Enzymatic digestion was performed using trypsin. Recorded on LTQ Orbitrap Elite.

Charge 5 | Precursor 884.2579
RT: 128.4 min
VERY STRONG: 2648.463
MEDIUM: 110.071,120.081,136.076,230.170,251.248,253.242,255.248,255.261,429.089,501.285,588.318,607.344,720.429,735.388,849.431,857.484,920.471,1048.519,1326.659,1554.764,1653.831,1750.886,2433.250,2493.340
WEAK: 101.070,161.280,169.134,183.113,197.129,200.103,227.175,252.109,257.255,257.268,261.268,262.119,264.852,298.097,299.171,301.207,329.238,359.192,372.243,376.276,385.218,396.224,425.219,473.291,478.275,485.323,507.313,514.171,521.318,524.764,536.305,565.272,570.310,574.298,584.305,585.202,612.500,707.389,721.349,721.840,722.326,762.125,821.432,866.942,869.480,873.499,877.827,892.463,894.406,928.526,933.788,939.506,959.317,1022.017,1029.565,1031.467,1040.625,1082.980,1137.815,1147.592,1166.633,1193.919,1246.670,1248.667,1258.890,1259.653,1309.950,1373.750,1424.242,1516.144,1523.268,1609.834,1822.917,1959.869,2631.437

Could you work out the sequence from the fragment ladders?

From precursor m/z 884.2579 and charge 5+, the neutral mass comes to 4416.253 Da.

y series, read from the C-terminus, beginning at water plus a proton (19.018):
y1 376.276: +357.258 = K(+229.16)
y2 536.305: +160.029 = C(+57.02)
y3 607.344: +71.039 = A
y4 720.429: +113.085 = L/I
y5 857.484: +137.055 = H
y6 928.526: +71.042 = A
y7 1029.565: +101.039 = T
y8 1166.633: +137.068 = H
y9 1326.659: +160.026 = C(+57.02)
y11 1554.764: +228.105 = a gap (could be D + L/I, or E + V, or M + P, or N + N, in either order)
y12 1653.831: +99.067 = V
y13 1750.886: +97.055 = P
Whole peptide (MH+) minus the last y ion: 2666.37 = unidentified residues

b ions in order from the N-terminus, measured from a proton (1.007):
b1 301.207: +300.200 = A with the terminal +229.16
b2 372.243: +71.036 = A
b3 501.285: +129.042 = E
b4 588.318: +87.033 = S
b5 735.388: +147.070 = F
b6 849.431: +114.043 = N
b7 920.471: +71.040 = A
b8 1048.519: +128.048 = Q
b9 1147.592: +99.073 = V
b11 1373.750: +226.158 = maybe L/I + L/I
b ion 2433.250: +1059.500 = unidentified residues

Given the precursor mass, the b ion at 2433.250 and the y ion at 1750.886 break bonds that are 234.13 apart: a gap (could be H + P, in either order)

These steps get as far as (+229.16)-AAESFNAQV<226.158><1059.500><234.13>PV<228.105>C(+57.02)HTAHLAC(+57.02)K(+229.16), leaving the gaps open. L = Leu or Ile.

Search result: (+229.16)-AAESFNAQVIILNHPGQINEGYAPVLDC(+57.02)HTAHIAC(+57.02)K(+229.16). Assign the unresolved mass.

226.158 Da is II, whose residues add up to 226.168.
1059.500 Da is LNHPGQINEG, whose residues add up to 1059.510.
234.13 Da is YA, whose residues add up to 234.100.
228.105 Da is LD, whose residues add up to 228.111.
Peptide mass: 4416.251 Da (calculated).

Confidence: secure, 99%
Assigned peaks: [(101.07, "Imm-Q"), (110.07, "Imm-H"), (120.08, "Imm-F"), (136.08, "Imm-Y"), (169.13, "int PV-CO"), (197.13, "int PV"), (200.10, "int AQ"), (227.18, "int II"), (230.17, "intact tag"), (252.11, "int NH"), (262.12, "int FN"), (298.10, "int C(+57.02)H"), (299.17, "int AQV"), (301.21, "b(1)"), (372.24, "b(2)"), (376.28, "y(1)"), (396.22, "int PGQI"), (473.29, "a(3)"), (478.28, "int ILNH"), (501.29, "b(3)"), (514.17, "int DC(+57.02)HT"), (536.31, "y(2)"), (570.31, "b(4)-H2O"), (584.31, "y(13)(3+)"), (588.32, "b(4)"), (607.34, "y(3)"), (707.39, "a(5)"), (720.43, "y(4)"), (721.35, "y(10)(2+)"), (722.33, "int PVLDC(+57.02)H"), (735.39, "b(5)"), (821.43, "a(6)"), (849.43, "b(6)"), (857.48, "y(5)"), (866.94, "y(13)-H2O(2+)"), (869.48, "b(14)(2+)"), (920.47, "b(7)"), (928.53, "y(6)"), (1029.57, "y(7)"), (1048.52, "b(8)"), (1147.59, "b(9)"), (1166.63, "y(8)"), (1326.66, "y(9)"), (1373.75, "b(11)"), (1554.76, "y(11)"), (1653.83, "y(12)"), (1750.89, "y(13)"), (2433.25, "b(21)")]